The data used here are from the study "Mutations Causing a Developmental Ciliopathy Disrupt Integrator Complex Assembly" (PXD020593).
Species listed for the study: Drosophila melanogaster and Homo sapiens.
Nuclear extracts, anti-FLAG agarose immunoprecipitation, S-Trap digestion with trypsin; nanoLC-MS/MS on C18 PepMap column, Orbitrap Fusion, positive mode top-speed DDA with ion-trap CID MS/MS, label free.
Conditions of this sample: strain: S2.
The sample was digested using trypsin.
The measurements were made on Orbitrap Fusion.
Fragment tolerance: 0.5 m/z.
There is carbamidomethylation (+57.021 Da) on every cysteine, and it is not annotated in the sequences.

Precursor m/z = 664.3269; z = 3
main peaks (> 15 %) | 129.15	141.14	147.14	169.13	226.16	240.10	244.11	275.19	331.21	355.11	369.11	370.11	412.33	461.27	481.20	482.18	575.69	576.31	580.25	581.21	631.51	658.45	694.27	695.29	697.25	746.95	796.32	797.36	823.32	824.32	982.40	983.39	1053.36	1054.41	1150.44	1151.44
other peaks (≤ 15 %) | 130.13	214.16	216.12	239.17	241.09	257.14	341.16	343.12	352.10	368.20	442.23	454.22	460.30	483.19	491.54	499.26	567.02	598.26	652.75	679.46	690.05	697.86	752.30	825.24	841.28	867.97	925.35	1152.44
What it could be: {"QQELVNEPAGEGYDSVKK": "99%"}
Theoretical neutral mass: 1989.9643 Da | Precursor error: -2.7 ppm | Explained intensity: 66% | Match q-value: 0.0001 | Neutral mass: 1989.959 Da | Stretches of unproven order: E3-L4, N6-E7, G12-Y13, S15-V16
Assigned peaks: {"y1": 147.14, "y2": 275.19, "y4": 461.27, "y5": 576.31, "y7": 796.32, "y8": 925.35, "y9": 982.40, "y10": 1053.36, "y10+++": 352.10, "y11": 1150.44, "y11++": 575.69, "y13++": 697.25, "y14++": 746.95, "y16++": 867.97, "b4": 499.26, "b5": 598.26, "b7": 841.28, "b3-NH3": 369.11, "b4-H2O": 481.20, "b4-NH3": 482.18, "b5-H2O": 580.25, "b6-H2O": 694.27, "b7-H2O": 823.32, "b2++ or y1-H2O": 129.15, "b2 or y2-H2O": 257.14, "precursor-H2O+++": 658.45, "b3-NH3 isotope": 370.11, "b4-NH3 isotope": 483.19, "y7 isotope": 797.36, "y9 isotope": 983.39, "y10 isotope": 1054.41, "y11 isotope": 1151.44}